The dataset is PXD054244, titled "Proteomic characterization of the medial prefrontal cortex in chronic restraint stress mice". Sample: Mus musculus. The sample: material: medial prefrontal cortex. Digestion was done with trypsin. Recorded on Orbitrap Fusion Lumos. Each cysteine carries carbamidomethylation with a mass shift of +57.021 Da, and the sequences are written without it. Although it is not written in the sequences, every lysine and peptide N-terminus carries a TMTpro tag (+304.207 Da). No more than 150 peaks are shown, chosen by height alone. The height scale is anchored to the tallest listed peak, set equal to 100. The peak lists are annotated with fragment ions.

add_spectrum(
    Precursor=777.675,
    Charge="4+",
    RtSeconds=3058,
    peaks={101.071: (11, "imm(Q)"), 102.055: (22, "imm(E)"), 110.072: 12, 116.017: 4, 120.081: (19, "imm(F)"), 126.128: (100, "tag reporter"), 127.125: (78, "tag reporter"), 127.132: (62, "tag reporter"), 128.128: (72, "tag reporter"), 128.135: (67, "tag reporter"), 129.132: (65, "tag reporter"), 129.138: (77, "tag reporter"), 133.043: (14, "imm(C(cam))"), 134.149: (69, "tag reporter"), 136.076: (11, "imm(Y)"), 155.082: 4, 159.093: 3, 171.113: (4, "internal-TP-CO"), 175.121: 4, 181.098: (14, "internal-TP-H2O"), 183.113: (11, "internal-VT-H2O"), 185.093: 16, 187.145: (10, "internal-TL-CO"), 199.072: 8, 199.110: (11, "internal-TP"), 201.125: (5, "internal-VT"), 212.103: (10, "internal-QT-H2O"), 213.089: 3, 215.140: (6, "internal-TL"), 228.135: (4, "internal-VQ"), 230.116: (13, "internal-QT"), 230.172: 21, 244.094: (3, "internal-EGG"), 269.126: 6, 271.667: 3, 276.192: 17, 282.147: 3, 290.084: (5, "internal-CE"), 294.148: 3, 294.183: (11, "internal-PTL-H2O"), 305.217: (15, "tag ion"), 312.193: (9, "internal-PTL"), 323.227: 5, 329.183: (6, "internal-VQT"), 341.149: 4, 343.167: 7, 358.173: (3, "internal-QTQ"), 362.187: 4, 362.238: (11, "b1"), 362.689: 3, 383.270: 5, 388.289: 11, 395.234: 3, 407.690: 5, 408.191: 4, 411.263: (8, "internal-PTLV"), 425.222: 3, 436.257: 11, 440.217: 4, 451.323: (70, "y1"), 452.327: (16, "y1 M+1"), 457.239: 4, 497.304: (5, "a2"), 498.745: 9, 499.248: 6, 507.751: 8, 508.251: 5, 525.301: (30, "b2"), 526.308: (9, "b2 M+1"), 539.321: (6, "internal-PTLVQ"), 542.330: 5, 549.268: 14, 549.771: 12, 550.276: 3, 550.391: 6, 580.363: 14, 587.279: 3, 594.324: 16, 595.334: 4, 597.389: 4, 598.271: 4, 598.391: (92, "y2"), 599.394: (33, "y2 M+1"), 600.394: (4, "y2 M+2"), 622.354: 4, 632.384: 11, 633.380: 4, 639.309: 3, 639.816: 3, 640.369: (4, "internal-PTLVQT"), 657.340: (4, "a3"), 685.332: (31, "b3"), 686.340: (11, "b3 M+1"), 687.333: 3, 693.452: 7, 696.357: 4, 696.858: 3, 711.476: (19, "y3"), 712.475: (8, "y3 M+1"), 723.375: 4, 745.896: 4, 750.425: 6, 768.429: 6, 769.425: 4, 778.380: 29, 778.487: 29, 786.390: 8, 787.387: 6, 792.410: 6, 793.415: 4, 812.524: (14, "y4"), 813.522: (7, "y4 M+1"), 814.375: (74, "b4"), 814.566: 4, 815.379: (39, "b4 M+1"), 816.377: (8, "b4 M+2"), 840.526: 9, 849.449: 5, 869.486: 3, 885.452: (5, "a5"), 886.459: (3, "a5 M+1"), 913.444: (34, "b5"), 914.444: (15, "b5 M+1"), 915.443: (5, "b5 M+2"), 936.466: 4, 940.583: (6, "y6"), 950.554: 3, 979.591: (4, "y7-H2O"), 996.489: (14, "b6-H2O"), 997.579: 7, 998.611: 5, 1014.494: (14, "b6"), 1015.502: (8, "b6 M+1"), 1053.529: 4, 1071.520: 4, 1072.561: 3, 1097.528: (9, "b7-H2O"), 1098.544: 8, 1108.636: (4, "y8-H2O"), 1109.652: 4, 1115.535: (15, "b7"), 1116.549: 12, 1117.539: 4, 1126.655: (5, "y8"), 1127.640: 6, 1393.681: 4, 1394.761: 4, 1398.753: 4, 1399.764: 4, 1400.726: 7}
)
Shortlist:
#1 GYCEVTTPTLVQTQVEGGATLFK (prob. 99%)
Molecular formula: C126[13C]14H225N29[15N]4O43S; Calculated monoisotopic mass: 3106.6506 Da; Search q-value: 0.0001; Source protein: Asparagine--tRNA ligase, cytoplasmic (Nars1, Q8BP47); Residues: 275-297; Measured neutral mass: 3106.671 Da; Residues whose order the peaks leave open: P8-V15, E16-G17, G18-A19